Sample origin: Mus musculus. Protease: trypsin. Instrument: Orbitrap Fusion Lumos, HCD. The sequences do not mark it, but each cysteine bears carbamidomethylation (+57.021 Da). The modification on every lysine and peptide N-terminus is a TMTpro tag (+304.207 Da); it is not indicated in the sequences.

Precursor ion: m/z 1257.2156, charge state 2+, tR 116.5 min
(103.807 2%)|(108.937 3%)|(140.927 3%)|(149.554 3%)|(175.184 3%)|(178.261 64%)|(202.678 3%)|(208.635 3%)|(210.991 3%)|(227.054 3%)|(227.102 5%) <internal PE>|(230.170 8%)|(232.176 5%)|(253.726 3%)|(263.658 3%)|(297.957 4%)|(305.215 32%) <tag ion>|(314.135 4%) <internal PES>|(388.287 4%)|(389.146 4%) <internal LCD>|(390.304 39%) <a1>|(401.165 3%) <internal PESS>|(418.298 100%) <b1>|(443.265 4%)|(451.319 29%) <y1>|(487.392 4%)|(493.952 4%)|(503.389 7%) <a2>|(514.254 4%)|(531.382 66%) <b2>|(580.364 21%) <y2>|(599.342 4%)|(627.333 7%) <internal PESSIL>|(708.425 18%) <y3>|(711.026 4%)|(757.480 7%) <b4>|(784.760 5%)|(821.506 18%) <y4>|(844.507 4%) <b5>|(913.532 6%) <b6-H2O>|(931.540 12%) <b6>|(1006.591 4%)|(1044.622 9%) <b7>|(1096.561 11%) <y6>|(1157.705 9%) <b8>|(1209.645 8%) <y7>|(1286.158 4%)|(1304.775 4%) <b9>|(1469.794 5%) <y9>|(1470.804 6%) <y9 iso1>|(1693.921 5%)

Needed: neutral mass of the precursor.
It comes to 2512.417 Da, via (m/z − 1.00728) × 2.

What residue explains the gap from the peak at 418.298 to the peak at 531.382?
They sit 113.084 apart, and that matches leucine or isoleucine (L/I) (residue mass 113.084).

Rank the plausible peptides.
ILPESSILFLCDLQEK
Estimated confidence: almost certain

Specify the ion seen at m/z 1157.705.
It is b8 at m/z 1157.705: the first 8 residues (ILPESSIL), charge 1+.

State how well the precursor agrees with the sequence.
The computed m/z is 1257.2127; the error is therefore +2.3 ppm.

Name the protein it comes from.
Isochorismatase domain-containing protein 2A (Isoc2a, P85094), residues 11 to 26.